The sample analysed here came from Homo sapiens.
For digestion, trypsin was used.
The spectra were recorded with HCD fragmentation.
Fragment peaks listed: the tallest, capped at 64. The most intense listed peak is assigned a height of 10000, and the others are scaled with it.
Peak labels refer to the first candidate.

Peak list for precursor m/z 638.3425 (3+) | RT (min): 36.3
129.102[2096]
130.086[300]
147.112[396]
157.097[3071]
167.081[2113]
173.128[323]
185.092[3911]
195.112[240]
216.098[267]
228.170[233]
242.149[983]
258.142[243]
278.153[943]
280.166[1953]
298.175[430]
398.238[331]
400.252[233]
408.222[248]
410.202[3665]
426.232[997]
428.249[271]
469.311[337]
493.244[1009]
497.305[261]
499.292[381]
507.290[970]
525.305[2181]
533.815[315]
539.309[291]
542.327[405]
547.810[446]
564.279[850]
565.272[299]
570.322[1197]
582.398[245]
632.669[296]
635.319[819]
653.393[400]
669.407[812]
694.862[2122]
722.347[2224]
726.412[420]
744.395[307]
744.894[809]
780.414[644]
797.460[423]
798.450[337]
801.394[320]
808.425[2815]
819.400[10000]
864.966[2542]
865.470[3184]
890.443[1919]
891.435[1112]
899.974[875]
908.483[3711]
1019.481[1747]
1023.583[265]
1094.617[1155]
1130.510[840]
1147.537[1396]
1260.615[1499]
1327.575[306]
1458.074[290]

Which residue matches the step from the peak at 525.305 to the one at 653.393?
Observed 128.088, residue mass 128.095, matched to lysine (K).

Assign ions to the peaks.
147.112 [y1] | 278.153 [y2] | 493.244 [y4] | 564.279 [y5] | 635.319 [y6] | 722.347 [y7] | 819.400 [y8] | 410.202 [y8^2+] | 890.443 [y9] | 1019.481 [y10] | 1147.537 [y11] | 1260.615 [y12] | 694.862 [y13^2+] | 744.395 [y14^2+] | 808.425 [y16^2+] | 864.966 [y17^2+] | 908.483 [y18^2+] | 185.092 [b2] | 298.175 [b3] | 426.232 [b5] | 525.305 [b6] | 653.393 [b7] | 1023.583 [b10] | 1094.617 [b11] | 547.810 [b11^2+] | 129.102 [y1-H2O] | 130.086 [y1-NH3] | 801.394 [y8-H2O] | 1130.510 [y11-NH3] | 565.272 [y11-H2O^2+] | 899.974 [y18-NH3^2+] | 167.081 [b2-H2O] | 280.166 [b3-H2O] | 408.222 [b5-H2O] | 507.290 [b6-H2O] | 157.097 [a2] | 398.238 [a5] | 497.305 [a6] | 632.669 [precursor-NH3^3+] | 216.098 [int SQ] | 228.170 [int VK] | 242.149 [int LQ] | 258.142 [int SLG] | 469.311 [int VKLQ] | 865.470 [y17^2+ M+1]

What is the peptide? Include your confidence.
PSLGAVKLQEAPSAASQMK (prob. 99%)

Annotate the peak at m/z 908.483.
Identity of m/z 908.483: y18^2+ - the last 18 residues (SLGAVKLQEAPSAASQMK), charge 2+.

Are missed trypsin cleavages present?
The enzyme failed to cut after K7, giving a count of 1.

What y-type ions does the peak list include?
y1, y2, y4, y5, y6, y7, y8, y9, y10, y11, y12, y13, y14, y16, y17 and y18.